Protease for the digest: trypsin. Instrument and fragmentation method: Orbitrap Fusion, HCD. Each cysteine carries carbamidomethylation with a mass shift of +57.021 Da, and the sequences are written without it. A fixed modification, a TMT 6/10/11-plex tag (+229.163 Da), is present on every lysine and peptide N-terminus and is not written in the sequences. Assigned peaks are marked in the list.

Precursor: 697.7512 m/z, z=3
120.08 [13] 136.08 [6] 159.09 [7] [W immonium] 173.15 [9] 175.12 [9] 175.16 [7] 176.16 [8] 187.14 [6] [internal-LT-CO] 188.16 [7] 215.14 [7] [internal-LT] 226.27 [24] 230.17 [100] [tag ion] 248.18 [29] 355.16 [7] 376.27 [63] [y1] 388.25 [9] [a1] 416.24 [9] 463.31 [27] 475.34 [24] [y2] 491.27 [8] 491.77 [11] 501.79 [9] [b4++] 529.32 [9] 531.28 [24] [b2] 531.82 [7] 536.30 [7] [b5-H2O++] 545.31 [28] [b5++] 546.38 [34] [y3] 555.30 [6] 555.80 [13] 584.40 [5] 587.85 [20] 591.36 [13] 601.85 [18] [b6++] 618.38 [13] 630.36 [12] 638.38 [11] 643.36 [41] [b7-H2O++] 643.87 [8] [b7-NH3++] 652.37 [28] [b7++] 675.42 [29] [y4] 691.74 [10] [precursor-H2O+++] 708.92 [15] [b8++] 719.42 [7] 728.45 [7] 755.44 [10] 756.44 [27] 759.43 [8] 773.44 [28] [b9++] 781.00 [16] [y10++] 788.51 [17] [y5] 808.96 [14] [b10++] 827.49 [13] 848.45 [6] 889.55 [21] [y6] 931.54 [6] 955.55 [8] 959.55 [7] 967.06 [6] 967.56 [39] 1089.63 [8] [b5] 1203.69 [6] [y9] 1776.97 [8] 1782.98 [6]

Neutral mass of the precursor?
2090.232 Da, which is the difference m/z − 1.00728 multiplied by 3.

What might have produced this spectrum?
WDKNSLTLEAVK (0.99)

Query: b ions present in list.
b2, b4, b5, b6, b7, b8, b9 and b10.

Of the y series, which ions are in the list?
y1, y2, y3, y4, y5, y6, y9 and y10.

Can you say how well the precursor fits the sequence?
The theoretical value, m/z 697.7521, yields a relative error of -1.3 ppm.

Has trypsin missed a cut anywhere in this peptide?
1 missed, following K3.